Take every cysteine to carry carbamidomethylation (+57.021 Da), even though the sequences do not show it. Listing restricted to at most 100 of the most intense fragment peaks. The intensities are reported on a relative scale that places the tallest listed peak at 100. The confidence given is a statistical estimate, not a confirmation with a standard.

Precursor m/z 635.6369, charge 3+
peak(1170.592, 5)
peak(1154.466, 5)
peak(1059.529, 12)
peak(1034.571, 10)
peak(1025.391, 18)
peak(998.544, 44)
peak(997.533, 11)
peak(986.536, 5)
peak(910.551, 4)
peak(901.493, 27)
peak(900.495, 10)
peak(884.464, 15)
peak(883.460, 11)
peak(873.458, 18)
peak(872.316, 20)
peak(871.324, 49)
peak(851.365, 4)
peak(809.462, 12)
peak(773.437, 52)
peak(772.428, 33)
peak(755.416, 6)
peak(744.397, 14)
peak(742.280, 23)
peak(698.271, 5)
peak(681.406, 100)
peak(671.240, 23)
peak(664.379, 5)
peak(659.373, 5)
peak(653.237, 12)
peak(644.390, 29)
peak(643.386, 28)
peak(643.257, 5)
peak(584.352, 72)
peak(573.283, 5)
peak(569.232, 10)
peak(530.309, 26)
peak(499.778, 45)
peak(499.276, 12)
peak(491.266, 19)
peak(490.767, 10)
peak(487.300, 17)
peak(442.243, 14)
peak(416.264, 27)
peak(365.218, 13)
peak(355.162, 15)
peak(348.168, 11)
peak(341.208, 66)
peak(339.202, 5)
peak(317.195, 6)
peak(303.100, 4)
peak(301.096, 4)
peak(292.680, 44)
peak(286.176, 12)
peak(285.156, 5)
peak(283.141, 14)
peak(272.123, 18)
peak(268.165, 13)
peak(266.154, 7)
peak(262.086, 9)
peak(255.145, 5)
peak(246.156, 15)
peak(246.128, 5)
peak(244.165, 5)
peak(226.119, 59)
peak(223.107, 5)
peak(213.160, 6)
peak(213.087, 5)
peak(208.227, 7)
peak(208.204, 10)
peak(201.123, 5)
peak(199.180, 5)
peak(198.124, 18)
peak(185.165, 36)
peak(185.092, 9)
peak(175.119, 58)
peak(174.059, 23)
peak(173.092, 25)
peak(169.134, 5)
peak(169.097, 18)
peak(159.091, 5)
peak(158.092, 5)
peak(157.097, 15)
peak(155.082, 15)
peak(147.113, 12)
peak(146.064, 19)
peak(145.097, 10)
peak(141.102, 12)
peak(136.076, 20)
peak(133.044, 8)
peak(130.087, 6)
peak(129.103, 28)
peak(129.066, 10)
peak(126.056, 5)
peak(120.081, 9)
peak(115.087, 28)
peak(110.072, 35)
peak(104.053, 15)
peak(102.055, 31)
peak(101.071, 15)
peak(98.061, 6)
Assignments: 102.055: Imm-E, 104.053: Imm-M, 110.072: Imm-H, 146.064: a1, 158.092: y1-NH3, 174.059: b1, 175.119: y1, 226.119: int PGA, 246.156: y2, 268.165: int PAV, 283.141: int PGAG, 292.680: y6++, 303.100: b2, 317.195: y3, 339.202: int PAVA, 341.208: y7++, 355.162: int AEPG, 365.218: int PPAV, 416.264: y4, 487.300: y5, 584.352: y6, 653.237: b6-H2O, 664.379: y7-NH3, 671.240: b6, 681.406: y7, 742.280: b7, 809.462: y9, 871.324: b8, 1025.391: b10, 1034.571: y12
Ranking:
1. (ac)-MESGSHAEPGAGAPPAVAAR [confident, 99%]
PTMs: acetylation on the N-terminus; Elemental formula: C79H125N25O28S; Theoretical neutral mass: 1903.8847 Da; Precursor mass error: +2.2 ppm; Share of listed intensity explained: 46%; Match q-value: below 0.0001; Protein match: MAP7 domain containing 1 (MAP7D1, A0ABI7YBN2); Organism: Felis catus; Measured neutral mass: 1903.889 Da; Order taken from the database: S3-H6, P9-G10, G12-A13
Another precursor seems to contribute: VGDPQELNGIAR [z=2] - 157.097: b2, 272.123: b3, 530.309: y5, 643.386: y6, 772.428: y7, 900.495: y8

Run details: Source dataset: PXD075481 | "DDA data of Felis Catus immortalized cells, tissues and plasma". The sample is from Felis catus. Sample details: material: brain tissue; health: healthy. The digesting enzyme was trypsin. Run on Q Exactive HF, fragmented with HCD.